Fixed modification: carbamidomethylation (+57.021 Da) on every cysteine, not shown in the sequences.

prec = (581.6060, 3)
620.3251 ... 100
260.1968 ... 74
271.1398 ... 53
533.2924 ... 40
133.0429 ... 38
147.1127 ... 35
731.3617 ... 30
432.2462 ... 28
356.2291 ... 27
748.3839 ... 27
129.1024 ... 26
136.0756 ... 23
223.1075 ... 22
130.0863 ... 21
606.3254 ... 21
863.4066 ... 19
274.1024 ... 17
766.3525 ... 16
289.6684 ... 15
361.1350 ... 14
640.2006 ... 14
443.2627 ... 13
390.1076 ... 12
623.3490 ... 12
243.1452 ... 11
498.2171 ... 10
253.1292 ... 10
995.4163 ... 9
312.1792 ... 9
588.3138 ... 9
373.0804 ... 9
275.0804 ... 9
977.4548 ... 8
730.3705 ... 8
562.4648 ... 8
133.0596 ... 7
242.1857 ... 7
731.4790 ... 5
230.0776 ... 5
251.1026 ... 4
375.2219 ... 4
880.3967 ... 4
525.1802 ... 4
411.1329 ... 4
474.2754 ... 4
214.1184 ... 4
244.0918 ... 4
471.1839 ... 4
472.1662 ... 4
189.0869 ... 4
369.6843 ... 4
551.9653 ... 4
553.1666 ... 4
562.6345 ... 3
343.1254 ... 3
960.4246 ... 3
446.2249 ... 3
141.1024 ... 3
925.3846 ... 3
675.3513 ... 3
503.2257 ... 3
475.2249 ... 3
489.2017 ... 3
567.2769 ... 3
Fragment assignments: 147.1127 is y1 | 260.1968 is y2 | 375.2219 is y3 | 432.2462 is y4 | 533.2924 is y5 | 620.3251 is y6 | 748.3839 is y7 | 863.4066 is y8 | 977.4548 is y9 | 356.2291 is b2 | 443.2627 is b3 | 606.3254 is b4 | 766.3525 is b5 | 880.3967 is b6 | 995.4163 is b7 | 498.2171 is b7^2 | 129.1024 is y1-H2O | 130.0863 is y1-NH3 | 242.1857 is y2-H2O | 730.3705 is y7-H2O | 731.3617 is y7-NH3 | 960.4246 is y9-NH3 | 588.3138 is b4-H2O | 189.0869 is int(ST) | 223.1075 is int(SY-CO) | 230.0776 is int(ND) | 244.0918 is int(DQ) | 251.1026 is int(SY) | 274.1024 is int(TGD) | 275.0804 is int(CN) | 361.1350 is int(STGD) | 390.1076 is int(CND) | 411.1329 is int(SYC) | 525.1802 is int(SYCN) | 133.0429 is immonium C(cam) | 136.0756 is immonium Y
Call: LK[GG]SYCNDQSTGDIK
Confidence: confident, 99%
Share of listed intensity explained: 77%
Cleavages seen: 12 of 13
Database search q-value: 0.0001
Source protein: Hypoxanthine-guanine phosphoribosyltransferase (Hprt1, P00493)
Protein positions: 102-115
Organism: Mus musculus
Precursor neutral mass: 1741.796 Da
Residues whose order the peaks leave open: L1-K2

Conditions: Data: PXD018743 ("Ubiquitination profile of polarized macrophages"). The sample was obtained from Mus musculus. Sample details: material: macrophages; treatment: lipopolysaccharide; extract: K-ε-GG ubiquitin remnant peptide enrichment. The digest was prepared with trypsin. The spectra come from Q Exactive, and fragmentation was by HCD.